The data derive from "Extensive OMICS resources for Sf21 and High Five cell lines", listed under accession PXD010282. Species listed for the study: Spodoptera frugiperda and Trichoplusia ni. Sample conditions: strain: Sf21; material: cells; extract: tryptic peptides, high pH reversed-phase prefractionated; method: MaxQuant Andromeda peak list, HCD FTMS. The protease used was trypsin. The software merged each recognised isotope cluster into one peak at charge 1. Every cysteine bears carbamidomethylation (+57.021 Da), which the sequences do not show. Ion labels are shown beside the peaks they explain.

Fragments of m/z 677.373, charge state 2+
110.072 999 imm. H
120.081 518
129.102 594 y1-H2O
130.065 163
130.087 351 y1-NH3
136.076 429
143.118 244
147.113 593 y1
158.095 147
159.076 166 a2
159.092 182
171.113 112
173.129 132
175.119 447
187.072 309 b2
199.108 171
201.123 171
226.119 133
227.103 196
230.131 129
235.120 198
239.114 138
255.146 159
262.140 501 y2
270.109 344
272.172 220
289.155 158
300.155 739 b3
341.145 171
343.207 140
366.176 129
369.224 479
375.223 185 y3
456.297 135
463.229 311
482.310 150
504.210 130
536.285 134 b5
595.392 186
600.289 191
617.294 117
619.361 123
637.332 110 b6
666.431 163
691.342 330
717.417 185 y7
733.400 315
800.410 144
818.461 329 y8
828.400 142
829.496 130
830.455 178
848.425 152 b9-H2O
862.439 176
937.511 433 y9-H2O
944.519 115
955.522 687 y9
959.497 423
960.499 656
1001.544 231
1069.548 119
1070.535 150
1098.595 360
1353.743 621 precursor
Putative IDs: {"ADLVHTAASLLDK": "very strong"}
Cleavages seen: 8 of 12
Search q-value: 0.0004
Precursor neutral mass: 1352.731 Da